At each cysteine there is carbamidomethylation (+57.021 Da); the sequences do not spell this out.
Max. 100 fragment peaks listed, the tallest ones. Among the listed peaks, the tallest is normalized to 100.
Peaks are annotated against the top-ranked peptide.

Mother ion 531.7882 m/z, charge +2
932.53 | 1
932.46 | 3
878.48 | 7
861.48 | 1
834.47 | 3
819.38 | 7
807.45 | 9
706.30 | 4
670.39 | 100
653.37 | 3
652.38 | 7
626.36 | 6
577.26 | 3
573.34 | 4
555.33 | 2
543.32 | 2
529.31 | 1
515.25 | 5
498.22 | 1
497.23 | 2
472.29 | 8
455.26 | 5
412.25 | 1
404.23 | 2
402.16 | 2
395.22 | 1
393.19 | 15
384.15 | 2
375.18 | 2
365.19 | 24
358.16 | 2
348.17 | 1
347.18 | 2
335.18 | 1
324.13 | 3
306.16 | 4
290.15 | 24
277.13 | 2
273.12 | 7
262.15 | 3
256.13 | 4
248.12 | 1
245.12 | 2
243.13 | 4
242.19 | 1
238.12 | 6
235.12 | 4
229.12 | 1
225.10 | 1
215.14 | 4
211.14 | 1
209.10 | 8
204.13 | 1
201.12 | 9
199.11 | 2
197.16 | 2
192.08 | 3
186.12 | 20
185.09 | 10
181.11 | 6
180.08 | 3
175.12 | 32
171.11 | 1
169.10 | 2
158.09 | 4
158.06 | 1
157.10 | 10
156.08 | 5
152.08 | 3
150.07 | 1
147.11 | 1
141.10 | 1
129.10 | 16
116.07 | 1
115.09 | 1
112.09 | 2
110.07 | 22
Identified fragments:
175.12,y1+ +R
262.15,y2+ +S
472.29,y4+ +PL
573.34,y5+ +T
670.39,y6+ +P
807.45,y7+ +H
404.23,y7++
878.48,y8+ +A
185.09,b2+ +SP
256.13,b3+ +A
393.19,b4+ +H
158.09,y1-NH3+
245.12,y2-NH3+
455.26,y4-NH3+
555.33,y5-H2O+
652.38,y6-H2O+
653.37,y6-NH3+
395.22,y7-H2O++
238.12,b3-H2O+
375.18,b4-H2O+
157.10,a2+
365.19,a4+
141.10,PA-CO internal
169.10,PA internal
171.11,PT-CO internal
181.11,AH-CO internal
199.11,PT internal
201.12,LS internal
209.10,AH internal
211.14,PL internal
235.12,HP internal
306.16,PAH internal
110.07,Imm-H
112.09,Imm-R-NH3
First choice: SPAHPTPLSR
Estimated probability: 0.99
Modified residues: none
Matched intensity: 67%
Species: Homo sapiens
Measured neutral mass: 1061.562 Da
Residues whose order the peaks leave open: S1-P2, P7-L8

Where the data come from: The analysed material came from Homo sapiens. Experimental condition: clinical group: histologically normal; time: adult; material: rectum; extract: basic reversed-phase peptide fractionation; method: basic reversed-phase fractionation, LTQ Orbitrap Elite; fraction: 21. Protein cleavage by trypsin. The peptide ions were fragmented by HCD.